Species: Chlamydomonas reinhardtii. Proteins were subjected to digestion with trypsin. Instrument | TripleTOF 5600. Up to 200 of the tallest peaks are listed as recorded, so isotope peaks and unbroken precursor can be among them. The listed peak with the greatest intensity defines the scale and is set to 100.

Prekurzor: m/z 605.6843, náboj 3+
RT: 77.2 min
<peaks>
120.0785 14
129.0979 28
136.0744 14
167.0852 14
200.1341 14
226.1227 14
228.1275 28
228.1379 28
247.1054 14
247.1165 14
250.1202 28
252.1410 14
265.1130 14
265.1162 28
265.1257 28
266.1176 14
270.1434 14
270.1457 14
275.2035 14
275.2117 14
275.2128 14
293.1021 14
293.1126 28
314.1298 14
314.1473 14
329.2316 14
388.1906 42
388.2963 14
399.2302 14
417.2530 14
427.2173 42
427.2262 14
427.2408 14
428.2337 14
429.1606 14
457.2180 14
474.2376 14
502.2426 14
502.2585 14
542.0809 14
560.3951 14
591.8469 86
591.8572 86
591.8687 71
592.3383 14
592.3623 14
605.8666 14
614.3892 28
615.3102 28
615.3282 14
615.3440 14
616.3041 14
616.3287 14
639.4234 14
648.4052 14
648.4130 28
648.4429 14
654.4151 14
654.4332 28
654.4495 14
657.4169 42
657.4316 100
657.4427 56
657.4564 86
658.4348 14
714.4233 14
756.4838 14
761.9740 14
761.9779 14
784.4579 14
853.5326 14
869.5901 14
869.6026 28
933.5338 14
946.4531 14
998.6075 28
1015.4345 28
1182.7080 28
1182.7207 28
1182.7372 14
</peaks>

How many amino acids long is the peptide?
The peptide is 16 residues long.

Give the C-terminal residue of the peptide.
Lysine, K.

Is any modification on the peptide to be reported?
No, none.

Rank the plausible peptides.
EYLNLPSEIVPATLKK
Confidence: 99%

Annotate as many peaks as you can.
136.0744 Y immonium
265.1162 a2
270.1457 int PAT
275.2117 y2
293.1126 b2
388.1906 b3-H2O
388.2963 y3
427.2173 int LPSE
591.8572 y11++
592.3623 y11++ isotope
615.3102 b5-H2O
616.3041 b5-NH3
639.4234 y6-H2O
648.4052 y12++
657.4316 y6
658.4348 y6 isotope
756.4838 y7
761.9740 y14++
869.5901 y8
946.4531 b8
998.6075 y9
1182.7080 y11